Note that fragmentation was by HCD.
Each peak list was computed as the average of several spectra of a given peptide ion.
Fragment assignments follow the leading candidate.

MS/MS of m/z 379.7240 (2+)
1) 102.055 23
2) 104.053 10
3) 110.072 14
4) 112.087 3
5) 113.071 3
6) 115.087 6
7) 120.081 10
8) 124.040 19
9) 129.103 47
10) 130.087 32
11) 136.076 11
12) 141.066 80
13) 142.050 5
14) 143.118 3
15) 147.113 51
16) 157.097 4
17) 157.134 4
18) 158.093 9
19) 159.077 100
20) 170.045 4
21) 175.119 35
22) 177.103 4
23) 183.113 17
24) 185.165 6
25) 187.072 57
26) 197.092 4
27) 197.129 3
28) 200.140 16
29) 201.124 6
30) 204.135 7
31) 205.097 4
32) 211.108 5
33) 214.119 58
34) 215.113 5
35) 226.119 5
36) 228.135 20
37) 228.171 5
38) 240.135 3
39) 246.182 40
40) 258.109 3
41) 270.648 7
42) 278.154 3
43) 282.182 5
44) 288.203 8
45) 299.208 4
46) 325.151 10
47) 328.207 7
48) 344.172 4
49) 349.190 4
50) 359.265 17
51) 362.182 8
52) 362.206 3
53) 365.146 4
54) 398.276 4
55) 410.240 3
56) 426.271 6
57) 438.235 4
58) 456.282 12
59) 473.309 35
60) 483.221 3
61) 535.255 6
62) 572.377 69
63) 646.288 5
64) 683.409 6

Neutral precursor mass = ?
757.433 Da, from (m/z − 1.00728) × 2.

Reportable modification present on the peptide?
None.

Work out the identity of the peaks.
* 102.06 = E immonium
* 129.10 = y1-H2O
* 130.09 = y1-NH3
* 147.11 = y1
* 159.08 = a2
* 187.07 = b2
* 200.14 = int. NL-CO
* 214.12 = int. VN
* 228.14 = int. NL
* 228.17 = y2-H2O
* 246.18 = y2
* 359.27 = y3
* 426.27 = int. VNLV
* 456.28 = y4-NH3
* 473.31 = y4
* 572.38 = y5
* 683.41 = y6-H2O

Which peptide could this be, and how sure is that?
#1 GEVNLVK (confidence 99%)

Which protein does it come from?
1-phosphofructokinase (fruK, P0AEW9), residues 26 to 32.

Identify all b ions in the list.
b2.